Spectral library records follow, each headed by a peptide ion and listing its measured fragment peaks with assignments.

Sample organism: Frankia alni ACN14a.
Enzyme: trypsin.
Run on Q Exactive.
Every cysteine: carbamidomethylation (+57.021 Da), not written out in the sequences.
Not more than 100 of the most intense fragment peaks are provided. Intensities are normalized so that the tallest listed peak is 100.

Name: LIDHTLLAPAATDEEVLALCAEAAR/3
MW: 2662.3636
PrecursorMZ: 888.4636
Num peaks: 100
185.1282 3 int(LA)
213.1597 3 int(VL)
217.0822 7 int(TD)
232.1111 3
240.1341 13 b4(2+)
245.0770 9 int(DE)
246.1560 11 y2
259.0925 8 int(EE)
286.1402 3
312.1541 3
317.1934 20 y3
323.1712 5
341.1836 4 int(PAAT)
346.1237 7 int(TDE)
357.1764 5
374.1185 8 int(DEE)
438.1964 5
446.2364 13 y4
456.2057 15 int(PAATD)
457.2152 3
475.1667 6 int(TDEE)
487.7887 4 b9(2+)
514.2139 3
517.2737 22 y5
523.3059 6 b10(2+)
527.2444 4
546.2010 3
558.8246 5 b11(2+)
562.3038 3 b5-H2O
567.2379 3
580.3088 11 b5
585.2498 10 int(PAATDE)
609.3492 3 b12(2+)
651.3476 6
656.2836 4
657.8532 3 b13-H2O(2+)
667.3669 3
675.3865 6 b6-H2O
677.3032 67 y6
687.3889 4
693.3945 16 b6
696.2750 5
706.4379 7
710.4313 3
714.2935 19
722.3767 4 b14-H2O(2+)
724.4285 8
731.3837 7 b14(2+)
732.3765 4
744.3721 4
759.9465 3
764.4303 13
785.3301 7
786.8984 6 b15-H2O(2+)
788.4894 3
788.8904 4
789.3785 3
790.3880 77 y7
795.9071 10 b15(2+)
806.4786 28 b7
810.4230 10
813.3619 9
836.4155 4
845.4332 8 b16(2+)
849.5389 3
859.5081 9 b8-H2O
861.4245 100 y8
877.5154 83 b8
880.5399 3
884.3904 3
901.9613 5
909.0192 4
926.4474 3
936.5416 4
958.4857 3
974.5094 74 y9
986.5495 4
987.5506 4
997.4819 3
1007.5649 8
1008.4709 5
1045.6073 12 b10
1057.5756 5
1073.5784 23 y10
1106.6232 3
1116.6454 16 b11
1202.6190 12 y11
1217.6912 6 b12
1308.6874 3
1331.6609 5 y12
1332.6949 8
1372.7458 5
1373.7439 6
1423.7114 3
1446.6895 5 y13
1462.7484 3
1547.7361 3 y14
1590.8141 7 b15
1619.8422 15
1690.8794 4
Confidence: 99%

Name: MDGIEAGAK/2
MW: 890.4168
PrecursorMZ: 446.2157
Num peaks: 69
70.0659 3
72.0816 4
73.0476 9
74.0607 3
84.0815 6 K-NH3 immonium
86.0971 12 L/I immonium
87.0555 2
91.0580 8
104.0533 100 M immonium
110.0719 6
126.0552 3
129.1024 13 y1-H2O
130.0865 8 y1-NH3
136.0757 1
143.1179 6 int(GI-CO)
147.1130 13 y1
149.0451 8
150.0452 2
159.1130 16
167.0557 10
168.0556 3
171.1128 4 int(GI)
174.0587 14
175.0900 1
175.1189 2
186.1230 3
187.1081 4
200.1387 1 y2-H2O
201.0695 19
202.0528 3
216.6554 1
218.1499 6 y2
219.0800 18 a2
223.0632 3
225.0421 1
240.1349 2
247.0746 18 b2
275.1712 19 y3
286.1384 3 int(DGI)
300.1559 3 int(GIE)
301.1510 2
304.0960 10 b3
325.9867 1
341.0207 2
342.0169 7
343.9976 1
346.2082 22 y4
353.1628 1
356.0709 5
357.0693 1
359.0288 17
360.0291 46
361.0262 14
371.1754 5
386.1667 1
389.1840 2
415.1864 2
430.0913 2
457.2409 7 y5-H2O
475.2522 21 y5
491.2402 6
499.2484 1
588.3359 3 y6
590.3061 2
645.3569 33 y7
673.2629 1
704.3546 4
742.3741 3 y8-H2O
760.3835 18 y8
Confidence: 99%

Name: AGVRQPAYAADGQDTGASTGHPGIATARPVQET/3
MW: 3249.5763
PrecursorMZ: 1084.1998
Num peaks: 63
226.1176 2 int(QP)
288.1567 3
302.9339 2
384.2345 3 b4
512.2936 6 b5
513.2671 8
573.2875 2 y5
620.3373 6 y12(2+)
679.8667 2 y13-H2O(2+)
680.3812 5 b7
729.3867 3 y6
767.9018 2 y15(2+)
800.4305 2 y7
811.4160 3 y16(2+)
843.4472 5 b8
875.4391 2 y18(2+)
901.4700 6 y8
914.4859 6 b9
925.9725 13 y19(2+)
926.4583 9
972.5120 11 y9
983.4718 6 y20(2+)
985.5251 6 b10
992.4708 19
997.4567 5 b21-H2O(2+)
1006.4656 41 b21(2+)
1014.9789 2
1016.5587 5
1044.5116 6
1045.1907 5
1063.5302 3
1069.5197 5
1072.1895 2
1076.0168 15 y22(2+)
1078.1991 12 parent-H2O(3+)
1100.5487 25 b11
1126.0670 3
1140.0425 6 b24(2+)
1142.6115 7 y11
1175.5660 2 b25(2+)
1176.0706 5 b25(2+) 13C
1193.5962 3
1222.6450 2 y12-NH3
1239.6704 100 y12
1285.6097 2 b13
1331.6426 2
1339.6427 5 b28(2+)
1340.1791 2
1370.1508 2 y28(2+)
1376.7031 2 y13
1400.6561 17 b14
1433.7334 6 y14
1501.6748 2
1535.8004 2
1621.8372 3 y16
1629.7462 5 b17
1630.7786 2
1716.7988 3 b18
1749.8828 2 y18
1874.8831 10 b20
1875.8574 11
1876.8251 4
2011.9225 7 b21
Confidence: 99%